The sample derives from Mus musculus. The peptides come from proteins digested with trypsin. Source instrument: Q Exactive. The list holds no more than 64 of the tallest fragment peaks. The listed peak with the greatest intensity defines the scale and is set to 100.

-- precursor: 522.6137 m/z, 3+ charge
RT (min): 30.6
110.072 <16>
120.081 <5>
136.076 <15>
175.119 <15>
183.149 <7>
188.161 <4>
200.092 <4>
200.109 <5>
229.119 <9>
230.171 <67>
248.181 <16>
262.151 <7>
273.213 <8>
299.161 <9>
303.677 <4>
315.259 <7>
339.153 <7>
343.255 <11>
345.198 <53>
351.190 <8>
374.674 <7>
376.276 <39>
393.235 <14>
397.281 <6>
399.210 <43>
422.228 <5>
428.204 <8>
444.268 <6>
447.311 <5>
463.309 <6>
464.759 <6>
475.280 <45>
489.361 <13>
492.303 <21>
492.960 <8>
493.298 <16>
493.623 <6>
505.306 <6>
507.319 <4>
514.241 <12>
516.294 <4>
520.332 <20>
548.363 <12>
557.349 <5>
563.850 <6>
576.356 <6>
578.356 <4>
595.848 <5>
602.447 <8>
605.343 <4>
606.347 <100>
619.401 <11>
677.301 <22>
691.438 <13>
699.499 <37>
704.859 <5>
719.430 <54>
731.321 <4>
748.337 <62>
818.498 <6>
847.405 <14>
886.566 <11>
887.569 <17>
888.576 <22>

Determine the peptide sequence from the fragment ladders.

Given a precursor m/z of 522.6137 and a charge of 3+, the neutral mass equals 1564.819 Da.

The y series goes from the C-terminus, and its starting value is water plus a proton (19.018):
y1 175.119: +156.101 = R
y2 262.151: +87.032 = S
y3 399.210: +137.059 = H
y4 514.241: +115.031 = D
y5 677.301: +163.060 = Y
y6 748.337: +71.036 = A
y7 847.405: +99.068 = V
Delta mass, final y ion to intact peptide (MH+): 718.42 = residues not identified by this step

Beginning at a proton (1.007), read the b ions from the N-terminus:
b1 393.235: +392.228 = Y with the terminal +229.16
b2 492.303: +99.068 = V
b3 606.347: +114.044 = N
b4 719.430: +113.083 = L/I
b5 818.498: +99.068 = V

With a calculated mass of 1564.820 Da, [TMT6plex]-YVNIVAYDHSR is the matched peptide. The mass differences alone cannot distinguish L from I.

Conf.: 99%
Peak identities: [(110.07, "Imm-H"), (136.08, "Imm-Y"), (175.12, "y1"), (200.11, "y3++"), (230.17, "cleaved tag"), (262.15, "y2"), (339.15, "y5++"), (374.67, "y6++"), (393.24, "b1"), (399.21, "y3"), (492.30, "b2"), (514.24, "y4"), (578.36, "a3"), (606.35, "b3"), (677.30, "y5"), (691.44, "a4"), (719.43, "b4"), (748.34, "y6"), (818.50, "b5"), (847.41, "y7")]